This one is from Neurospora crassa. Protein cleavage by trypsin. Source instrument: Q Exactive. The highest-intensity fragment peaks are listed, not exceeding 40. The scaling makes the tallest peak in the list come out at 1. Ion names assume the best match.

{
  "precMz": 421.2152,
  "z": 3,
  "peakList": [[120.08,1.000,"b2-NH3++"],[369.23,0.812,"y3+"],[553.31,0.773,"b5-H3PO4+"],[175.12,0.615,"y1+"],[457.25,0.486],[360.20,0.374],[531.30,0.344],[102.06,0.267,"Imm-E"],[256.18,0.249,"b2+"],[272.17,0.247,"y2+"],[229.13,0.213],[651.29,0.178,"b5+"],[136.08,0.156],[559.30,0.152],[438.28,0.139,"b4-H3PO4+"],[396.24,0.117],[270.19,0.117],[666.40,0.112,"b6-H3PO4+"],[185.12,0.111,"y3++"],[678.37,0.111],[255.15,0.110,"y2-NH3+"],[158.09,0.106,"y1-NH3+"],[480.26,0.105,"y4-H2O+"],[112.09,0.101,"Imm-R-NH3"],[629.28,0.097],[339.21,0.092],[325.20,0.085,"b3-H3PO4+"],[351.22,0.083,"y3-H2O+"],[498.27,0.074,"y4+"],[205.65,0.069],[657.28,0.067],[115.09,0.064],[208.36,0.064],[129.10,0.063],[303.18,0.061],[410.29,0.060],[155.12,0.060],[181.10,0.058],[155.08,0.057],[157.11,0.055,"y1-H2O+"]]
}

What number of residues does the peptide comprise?
It contains 10 residues.

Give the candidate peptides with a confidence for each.
RVS(+79.97)LDLEPPR
Probability: 99%
Could also be: none in contention

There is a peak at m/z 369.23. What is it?
Identity of m/z 369.23: y3+ - the last 3 residues (PPR), charge 1+.

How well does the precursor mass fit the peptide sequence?
Since the calculated m/z is 421.2149, the error works out to +0.8 ppm.

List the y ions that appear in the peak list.
y1, y2, y3 and y4.